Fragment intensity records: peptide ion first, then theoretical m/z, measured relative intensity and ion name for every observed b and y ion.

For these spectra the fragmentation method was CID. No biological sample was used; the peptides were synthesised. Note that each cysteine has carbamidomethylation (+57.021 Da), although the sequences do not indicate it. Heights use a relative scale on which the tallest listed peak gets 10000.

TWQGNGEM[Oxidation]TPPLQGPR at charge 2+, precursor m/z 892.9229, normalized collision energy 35
1513.674	235 (b14)
1497.711	118 (y14)
1456.653	1177 (b13)
1369.653	2118 (y13)
1328.594	823 (b12)
1312.631	706 (y12)
1198.589	1059 (y11)
1141.567	588 (y10)
1118.457	118 (b10)
1021.404	2235 (b9)
1012.524	1530 (y9)
920.357	235 (b8)
865.489	1647 (y8)
842.399	235 (y15(2+))
773.321	353 (b7)
764.441	10000 (y7)
749.359	3765 (y14(2+))
685.330	235 (y13(2+))
667.389	941 (y6)
644.279	235 (b6)
587.257	353 (b5)
570.336	235 (y5)
457.252	1647 (y4)
329.193	1294 (y3)
288.134	118 (b2)

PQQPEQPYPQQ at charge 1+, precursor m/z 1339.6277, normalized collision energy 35
1242.575	200 (y10)
1193.559	4500 (b10)
1114.516	1899 (y9)
1065.500	400 (b9)
986.458	9902 (y8)
968.447	10000 (b8)
889.405	200 (y7)
805.384	600 (b7)
760.362	1500 (y6)
708.331	6499 (b6)
632.304	7202 (y5)
580.273	700 (b5)
535.251	500 (y4)
451.230	200 (b4)
372.188	700 (y3)

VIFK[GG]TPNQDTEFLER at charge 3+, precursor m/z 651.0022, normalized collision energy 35
1248.585	100 (y10)
926.465	300 (y14(2+))
909.431	200 (y7)
869.923	10000 (y13(2+))
796.389	1100 (y12(2+))
794.404	200 (y6)
703.414	500 (b5)
694.346	200 (b11(2+))
693.357	200 (y5)
675.320	2500 (y11(2+))
629.825	200 (b10(2+))
624.796	1000 (y10(2+))
602.366	700 (b4)
579.301	100 (b9(2+))
564.314	500 (y4)
519.249	100 (y8(2+))
417.246	100 (y3)
360.228	200 (b3)
213.160	800 (b2)